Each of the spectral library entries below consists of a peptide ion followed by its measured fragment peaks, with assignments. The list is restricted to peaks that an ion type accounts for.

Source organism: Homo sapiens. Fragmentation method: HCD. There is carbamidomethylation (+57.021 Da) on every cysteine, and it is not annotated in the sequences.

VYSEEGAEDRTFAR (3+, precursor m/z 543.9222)
[102.056,8] [immonium E];
[112.087,4] [immonium R-NH3];
[120.081,7] [immonium F];
[136.076,100] [immonium Y];
[158.092,6] [y1-NH3];
[175.119,35] [y1];
[189.087,10] [internal SE-CO];
[217.082,12] [internal SE];
[235.144,43] [a2];
[263.139,7] [b2];
[325.690,19] [y5 2+];
[383.203,9] [y6 2+];
[494.276,6] [y4];
[511.755,21] [y9 2+];
[576.274,16] [y10 2+];
[640.795,7] [y11 2+];
[675.306,5] [y12-H2O 2+];
[684.312,68] [y12 2+];
[748.375,5] [y6-NH3];
[756.839,5] [y13-H2O 2+];
[757.339,5] [y13-H2O 2+ iso1];
[765.843,21] [y13 2+];
[877.411,5] [y7-NH3];
[1005.479,6] [y9-NH3]
P(correct): 99%

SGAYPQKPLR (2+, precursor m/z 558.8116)
[136.076,29] [immonium Y];
[145.060,10] [b2];
[175.119,6] [y1];
[216.098,26] [b3];
[226.119,7] [internal PQ];
[351.166,11] [a4];
[354.214,3] [internal PQK];
[369.735,35] [y6 2+];
[379.162,3] [b4];
[385.255,11] [y3];
[451.268,8] [y7 2+];
[513.352,10] [y4];
[515.301,2] [y9 2+];
[515.801,2] [y9 2+ iso1];
[641.409,7] [y5];
[721.442,6] [y6-NH3];
[738.462,100] [y6];
[901.529,5] [y7]
P(correct): 99%